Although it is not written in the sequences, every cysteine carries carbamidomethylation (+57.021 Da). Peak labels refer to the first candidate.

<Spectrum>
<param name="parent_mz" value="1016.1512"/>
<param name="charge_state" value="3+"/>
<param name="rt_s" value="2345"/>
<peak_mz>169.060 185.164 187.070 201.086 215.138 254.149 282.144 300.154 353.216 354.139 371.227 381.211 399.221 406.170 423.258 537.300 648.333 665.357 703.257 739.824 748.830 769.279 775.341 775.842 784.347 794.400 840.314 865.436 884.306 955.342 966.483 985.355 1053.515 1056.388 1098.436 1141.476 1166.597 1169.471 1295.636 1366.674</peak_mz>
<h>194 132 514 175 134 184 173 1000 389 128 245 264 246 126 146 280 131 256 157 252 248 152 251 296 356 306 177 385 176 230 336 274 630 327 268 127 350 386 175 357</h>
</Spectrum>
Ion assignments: y3 +YLK 423.26 | y4 +N 537.30 | y5 +Q 665.36 | y6 +E 794.40 | y8 +TA 966.48 | y9 +S 1053.52 | y10 +L 1166.60 | y11 +E 1295.64 | y12 +A 1366.67 | b2 +EG 187.07 | b3 +L 300.15 | b4 +V 399.22 | b8 865.44 | b13^2 748.83 | b14^2 +A 784.35 | b2-H2O 169.06 | b3-H2O 282.14 | b4-H2O 381.21 | b13-H2O^2 739.82 | b14-H2O^2 775.34 | a4 371.23 | internal-AE 201.09 | internal-LT 215.14 | internal-TN[Deamidated]H 354.14 | internal-QNY 406.17 | b14-H2O^2+i 775.84
Peptide candidates:
1) EGLVLTN[Deamidated]HHCGYNAIAELSTAEQNYLK	50%
2) EGLVLTNHHCGYN[Deamidated]AIAELSTAEQNYLK	40%
The doubt is over which residue is modified.
Organism: Flavobacterium johnsoniae
Measured neutral mass: 3045.432 Da

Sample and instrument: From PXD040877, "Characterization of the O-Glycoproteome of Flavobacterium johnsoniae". Source organism: Flavobacterium johnsoniae UW101. Sample conditions: strain: UW101; material: soluble fraction; extract: SDS-PAGE gel bands, trypsin digest. The digestion used trypsin. Measurements were performed with Orbitrap Fusion Lumos as the instrument.